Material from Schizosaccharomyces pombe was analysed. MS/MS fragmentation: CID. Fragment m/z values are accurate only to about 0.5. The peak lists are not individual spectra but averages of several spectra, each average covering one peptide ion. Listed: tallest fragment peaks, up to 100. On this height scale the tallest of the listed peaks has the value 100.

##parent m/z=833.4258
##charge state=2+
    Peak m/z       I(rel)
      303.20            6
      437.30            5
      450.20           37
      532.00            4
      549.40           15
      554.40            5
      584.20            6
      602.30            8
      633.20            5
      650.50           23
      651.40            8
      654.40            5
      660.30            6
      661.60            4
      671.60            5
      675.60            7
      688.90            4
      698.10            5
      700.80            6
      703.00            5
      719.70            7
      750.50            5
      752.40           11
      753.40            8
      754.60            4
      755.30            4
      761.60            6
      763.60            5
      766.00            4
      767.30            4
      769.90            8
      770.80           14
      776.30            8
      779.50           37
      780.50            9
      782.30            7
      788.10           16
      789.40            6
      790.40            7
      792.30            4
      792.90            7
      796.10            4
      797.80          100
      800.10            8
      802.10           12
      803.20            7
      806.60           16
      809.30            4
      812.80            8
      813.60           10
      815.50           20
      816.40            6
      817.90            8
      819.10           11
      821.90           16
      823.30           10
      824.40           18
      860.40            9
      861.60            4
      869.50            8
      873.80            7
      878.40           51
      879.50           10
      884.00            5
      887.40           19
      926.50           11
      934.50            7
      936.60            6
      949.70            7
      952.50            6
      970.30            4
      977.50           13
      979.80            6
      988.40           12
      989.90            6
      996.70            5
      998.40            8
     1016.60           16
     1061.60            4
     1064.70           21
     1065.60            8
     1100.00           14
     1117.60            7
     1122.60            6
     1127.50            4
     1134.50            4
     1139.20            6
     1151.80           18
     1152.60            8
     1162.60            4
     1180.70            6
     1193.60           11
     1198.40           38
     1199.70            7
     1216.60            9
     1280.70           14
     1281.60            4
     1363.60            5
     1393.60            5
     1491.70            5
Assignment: SGQLSESVVETVFQR (confidence 99%)
Chemical formula: C71H116N20O26
Calculated mass: 1664.8370 Da
Species: Schizosaccharomyces pombe
Stretches of unproven order: S1-Q3
Peak identities:
303.20 y2+
450.20 y3+
549.40 y4+
584.20 b6-H2O+
602.30 b6+
650.50 y5+
651.40 y5+ 13C
779.50 y6+
780.50 y6+ 13C
824.40 precursor-H2O++
860.40 y7-H2O+
869.50 b9-H2O+
878.40 y7+
879.50 y7+ 13C
887.40 b9+
977.50 y8+
998.40 b10-H2O+
1016.60 b10+
1064.70 y9+
1065.60 y9+ 13C
1117.60 b11+
1193.60 y10+
1199.70 b12-NH3+
1216.60 b12+
1280.70 y11+
1281.60 y11+ 13C
1363.60 b13+
1393.60 y12+
1491.70 b14+